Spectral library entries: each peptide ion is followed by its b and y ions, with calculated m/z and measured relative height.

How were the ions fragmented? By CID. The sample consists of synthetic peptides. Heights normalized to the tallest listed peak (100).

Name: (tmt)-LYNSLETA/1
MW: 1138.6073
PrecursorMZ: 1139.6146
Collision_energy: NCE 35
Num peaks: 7
343.254 4 b1
506.318 12 b2
620.361 18 b3
707.393 28 b4
820.477 36 b5
949.519 100 b6
1050.567 49 b7

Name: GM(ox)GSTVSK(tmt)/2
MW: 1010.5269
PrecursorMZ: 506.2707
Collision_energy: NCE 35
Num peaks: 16
205.064 4 b2
262.086 3 b3
332.216 1 y4^2
349.118 7 b4
375.732 2 y5^2
376.276 17 y1
404.242 2 y6^2
450.165 12 b5
463.308 100 y2
477.760 3 y7^2
549.234 24 b6
562.376 22 y3
636.266 4 b7
663.424 16 y4
750.456 2 y5
807.477 11 y6

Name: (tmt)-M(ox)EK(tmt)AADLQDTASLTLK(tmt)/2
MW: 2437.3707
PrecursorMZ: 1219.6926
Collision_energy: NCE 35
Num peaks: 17
376.276 27 y1
590.407 18 y3
790.524 18 y5
924.992 18 b13^2
934.543 9 b4
962.608 73 y7
967.072 18 y14^2
1005.580 9 b5
1031.593 9 y15^2
1077.635 9 y8
1120.607 73 b6
1318.778 100 y10
1433.805 9 y11
1476.777 45 b9
1504.842 9 y12
1575.879 9 y13
1848.978 9 b13

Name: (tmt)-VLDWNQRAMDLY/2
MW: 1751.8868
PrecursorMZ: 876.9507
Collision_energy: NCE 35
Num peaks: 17
329.239 5 b1
442.323 4 b2
557.350 34 b3
571.319 4 b7^2
598.779 2 y9^2
606.838 1 b8^2
672.358 5 b9^2
729.872 100 b10^2
743.429 2 b4
768.371 2 y6
786.414 32 b11^2
857.472 2 b5
985.530 3 b6
1010.472 2 y8
1196.552 30 y9
1311.579 4 y10
1424.663 6 y11

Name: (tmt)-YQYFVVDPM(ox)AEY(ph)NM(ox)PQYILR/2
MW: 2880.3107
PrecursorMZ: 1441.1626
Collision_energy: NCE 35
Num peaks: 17
521.292 3 b2
684.355 6 b3
789.462 4 y6
831.424 9 b4
930.492 13 b5
1029.561 15 b6
1050.540 1 y8
1144.588 100 b7
1293.570 3 y9
1388.676 3 b9
1422.612 2 y10
1493.649 2 y11
1588.755 2 b11
1640.685 4 y12
1737.738 37 y13
1852.765 5 y14
1951.833 2 y15

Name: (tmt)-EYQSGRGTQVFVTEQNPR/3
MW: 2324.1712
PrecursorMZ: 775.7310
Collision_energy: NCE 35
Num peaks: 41
272.172 9 y2
359.213 17 b1
386.215 4 y3
475.748 20 b6^2
495.754 14 y8^2
504.259 1 b7^2
514.273 54 y4
522.276 9 b2
545.288 4 y9^2
554.783 4 b8^2
609.317 1 y10^2
618.812 36 b9^2
643.316 12 y5
650.335 22 b3
659.841 13 y11^2
668.346 38 b10^2
688.352 3 y12^2
737.367 12 b4
741.881 70 b11^2
744.363 100 y6
791.415 38 b12^2
794.388 12 b5
794.913 4 y14^2
838.429 7 y15^2
841.939 26 b13^2
843.432 36 y7
902.458 14 y16^2
906.460 74 b14^2
950.489 3 b6
970.489 33 b15^2
983.990 61 y17^2
990.500 45 y8
1027.511 83 b16^2
1076.037 29 b17^2
1089.569 13 y9
1217.627 4 y10
1236.617 3 b9
1318.675 9 y11
1335.685 4 b10
1375.696 16 y12
1482.754 3 b11

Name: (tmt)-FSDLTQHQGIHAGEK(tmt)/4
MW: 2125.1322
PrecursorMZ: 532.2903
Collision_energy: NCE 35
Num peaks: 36
281.674 1 y3^2
317.192 7 y4^2
376.276 32 y1
377.239 14 b1
385.722 9 y5^2
402.558 26 y9^3
442.264 4 y6^2
445.244 5 y10^3
464.271 4 b2
470.774 19 y7^2
478.927 22 y11^3
498.595 100 b11^3
505.318 34 y2
516.621 88 y12^3
522.274 19 b12^3
534.804 2 y8^2
541.281 9 b13^3
554.964 2 y13^3
562.340 71 y3
579.298 76 b3
584.295 24 b14^3
593.806 8 b8^2
603.333 75 y9^2
622.317 24 b9^2
633.377 49 y4
667.362 12 y10^2
678.859 72 b10^2
692.382 24 b4
717.886 4 y11^2
747.389 31 b11^2
770.436 7 y5
774.428 2 y12^2
793.429 11 b5
811.418 2 b13^2
921.488 11 b6
940.541 2 y7

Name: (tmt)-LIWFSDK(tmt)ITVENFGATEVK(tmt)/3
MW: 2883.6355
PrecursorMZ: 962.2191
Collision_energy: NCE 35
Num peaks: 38
343.254 35 b1
376.276 55 y1
456.338 30 b2
475.344 30 y2
490.784 5 y7^2
604.387 35 y3
642.418 20 b3
674.905 20 b7^2
705.434 45 y4
731.447 50 b8^2
768.927 15 y12^2
776.472 20 y5
781.971 45 b9^2
789.486 25 b4
831.505 70 b10^2
833.493 70 y6
876.518 15 b5
896.026 70 b11^2
947.556 100 y13^2
980.561 30 y7
991.545 70 b6
1005.070 10 y14^2
1026.582 60 b13^2
1048.586 30 y15^2
1055.093 20 b14^2
1090.611 25 b15^2
1094.604 35 y8
1122.120 25 y16^2
1141.135 15 b16^2
1205.657 45 b17^2
1215.159 35 y17^2
1223.647 40 y9
1255.191 25 b18^2
1271.702 45 y18^2
1322.715 15 y10
1348.803 5 b7
1423.763 25 y11
1461.887 5 b8